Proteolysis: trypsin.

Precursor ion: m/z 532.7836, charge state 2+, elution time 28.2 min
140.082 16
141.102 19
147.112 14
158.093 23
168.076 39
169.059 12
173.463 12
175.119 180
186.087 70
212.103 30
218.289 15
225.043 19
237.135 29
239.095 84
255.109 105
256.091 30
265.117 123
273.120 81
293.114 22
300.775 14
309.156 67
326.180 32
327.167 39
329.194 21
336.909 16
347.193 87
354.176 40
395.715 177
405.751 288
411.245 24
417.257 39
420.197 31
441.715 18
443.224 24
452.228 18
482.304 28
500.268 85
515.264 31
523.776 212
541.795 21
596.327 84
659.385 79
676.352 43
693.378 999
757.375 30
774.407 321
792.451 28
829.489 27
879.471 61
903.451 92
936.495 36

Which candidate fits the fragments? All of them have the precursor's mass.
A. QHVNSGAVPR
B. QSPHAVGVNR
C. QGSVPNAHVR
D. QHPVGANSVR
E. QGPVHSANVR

C, sequence QGSVPNAHVR. Totals of matched b and y ions: 2 for A, 2 for B, 10 for C, 2 for D and 4 for E.

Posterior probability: 99%
Marked peaks:
ion	m/z
a2+	158.09
b2-H2O+	168.08
b2-NH3+	169.06
y1+	175.12
b2+	186.09
int(PN)	212.10
int(HV)	237.14
b3-H2O+	255.11
b3-NH3+	256.09
b3+	273.12
y6++	347.19
b4-H2O+	354.18
y3+	411.25
int(PNAH)	420.20
prec-H2O++	523.78
y5+	596.33
y6-NH3+	676.35
y6+	693.38
y7+	792.45
y8+	879.47
y9+	936.50
Looks chimeric with: YEDEINKR, charge 2, m/z 533.76; its peaks: b2+ 293.11, y3+ 417.26, y5+ 659.39, y6+ 774.41, y7+ 903.45